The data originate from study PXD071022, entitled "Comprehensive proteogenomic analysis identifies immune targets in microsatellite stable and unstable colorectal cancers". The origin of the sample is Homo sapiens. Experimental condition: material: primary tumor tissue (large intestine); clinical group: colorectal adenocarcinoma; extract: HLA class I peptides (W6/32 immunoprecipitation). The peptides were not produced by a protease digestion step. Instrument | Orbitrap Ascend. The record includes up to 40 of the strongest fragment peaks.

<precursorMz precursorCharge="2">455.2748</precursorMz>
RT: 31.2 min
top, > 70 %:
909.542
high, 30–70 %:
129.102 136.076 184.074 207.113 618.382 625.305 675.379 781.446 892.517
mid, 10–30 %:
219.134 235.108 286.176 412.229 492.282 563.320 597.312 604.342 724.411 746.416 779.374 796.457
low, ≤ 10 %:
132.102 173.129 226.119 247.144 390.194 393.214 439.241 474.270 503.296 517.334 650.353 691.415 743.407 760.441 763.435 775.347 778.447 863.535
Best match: KYTKVASI
Posterior probability: 98%
Modifications: none | Molecular formula: C42H72N10O12 | Calculated monoisotopic mass: 908.5331 Da | Matched intensity: 37% | Bonds covered: 5 of 7 | Taxon: Homo sapiens | Order taken from the database: K4-A6
Annotation:
909.542: precursor
136.076: Imm-Y
781.446: y7
618.382: y6
219.134: y2
492.282: int(YTKV)
760.441: b7-H2O
393.214: b3
691.415: b6
503.296: b4-H2O
132.102: y1
517.334: y5
763.435: y7-H2O
778.447: b7